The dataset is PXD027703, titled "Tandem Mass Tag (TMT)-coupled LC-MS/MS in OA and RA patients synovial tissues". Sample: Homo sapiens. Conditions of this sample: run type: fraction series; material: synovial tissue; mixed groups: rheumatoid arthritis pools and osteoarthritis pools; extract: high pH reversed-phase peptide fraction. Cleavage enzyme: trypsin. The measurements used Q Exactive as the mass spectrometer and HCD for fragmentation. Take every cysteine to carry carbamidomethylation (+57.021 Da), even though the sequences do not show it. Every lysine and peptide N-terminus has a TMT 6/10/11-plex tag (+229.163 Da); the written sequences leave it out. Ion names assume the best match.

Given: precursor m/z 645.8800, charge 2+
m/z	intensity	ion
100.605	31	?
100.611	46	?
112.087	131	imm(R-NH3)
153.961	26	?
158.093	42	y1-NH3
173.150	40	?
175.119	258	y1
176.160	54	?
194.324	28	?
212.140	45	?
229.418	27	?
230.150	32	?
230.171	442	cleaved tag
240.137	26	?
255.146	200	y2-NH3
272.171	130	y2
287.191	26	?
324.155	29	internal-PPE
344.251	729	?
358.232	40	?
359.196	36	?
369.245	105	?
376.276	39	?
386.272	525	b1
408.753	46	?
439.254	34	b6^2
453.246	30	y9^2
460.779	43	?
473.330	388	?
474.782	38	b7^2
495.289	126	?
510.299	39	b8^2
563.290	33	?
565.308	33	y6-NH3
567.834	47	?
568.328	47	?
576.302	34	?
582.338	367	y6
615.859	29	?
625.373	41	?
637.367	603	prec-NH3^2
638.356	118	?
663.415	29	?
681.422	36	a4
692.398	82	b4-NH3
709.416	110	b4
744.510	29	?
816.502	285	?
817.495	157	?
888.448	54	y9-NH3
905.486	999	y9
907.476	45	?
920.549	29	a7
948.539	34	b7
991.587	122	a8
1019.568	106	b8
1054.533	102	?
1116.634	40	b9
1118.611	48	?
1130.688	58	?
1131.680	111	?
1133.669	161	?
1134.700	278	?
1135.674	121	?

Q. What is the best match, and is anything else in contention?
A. {"RPPEPAAAPR": "95%"}

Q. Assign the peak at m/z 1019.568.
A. m/z 1019.568 is b8: the first 8 residues (RPPEPAAA), charge 1+.